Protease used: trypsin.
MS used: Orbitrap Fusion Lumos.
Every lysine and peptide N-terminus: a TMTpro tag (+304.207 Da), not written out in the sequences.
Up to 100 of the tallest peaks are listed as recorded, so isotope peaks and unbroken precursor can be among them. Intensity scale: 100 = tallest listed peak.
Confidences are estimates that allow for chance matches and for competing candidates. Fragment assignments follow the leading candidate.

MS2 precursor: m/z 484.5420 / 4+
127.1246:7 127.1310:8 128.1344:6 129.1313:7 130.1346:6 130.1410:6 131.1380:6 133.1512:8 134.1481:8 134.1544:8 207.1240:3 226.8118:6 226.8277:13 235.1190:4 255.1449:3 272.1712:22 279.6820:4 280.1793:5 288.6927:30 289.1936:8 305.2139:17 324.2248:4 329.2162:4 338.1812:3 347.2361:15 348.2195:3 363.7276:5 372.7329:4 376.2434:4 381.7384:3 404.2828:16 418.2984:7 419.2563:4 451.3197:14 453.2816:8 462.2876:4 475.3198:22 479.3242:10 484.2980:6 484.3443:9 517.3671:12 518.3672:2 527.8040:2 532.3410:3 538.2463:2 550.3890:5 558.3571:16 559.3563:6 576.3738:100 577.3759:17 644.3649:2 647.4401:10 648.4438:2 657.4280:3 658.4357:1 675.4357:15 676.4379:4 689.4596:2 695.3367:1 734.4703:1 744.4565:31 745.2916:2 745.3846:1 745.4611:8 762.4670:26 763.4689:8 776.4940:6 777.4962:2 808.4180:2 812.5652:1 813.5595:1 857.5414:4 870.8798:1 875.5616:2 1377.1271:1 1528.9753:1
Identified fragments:
127.1246 reporter ion
127.1310 reporter ion
128.1344 reporter ion
129.1313 reporter ion
130.1346 reporter ion
130.1410 reporter ion
131.1380 reporter ion
133.1512 reporter ion
134.1481 reporter ion
134.1544 reporter ion
305.2139 intact tag
324.2248 y3++
376.2434 b4++
418.2984 b1
451.3197 y1
453.2816 b6-H2O++
462.2876 b6++
517.3671 b2
518.3672 b2 isotope
527.8040 b7++
550.3890 y2
647.4401 y3
648.4438 y3 isotope
Proposed sequence: LVPHATMPHPVK, 0.90
Elemental formula: C77[13C]14H149N19[15N]4O20S
Precursor error: -1.7 ppm
Bond coverage: 8 of 11
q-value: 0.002
Precursor neutral mass: 1934.139 Da
Order not fixed by the main ion series: P3-H4, A5-T6, P8-H9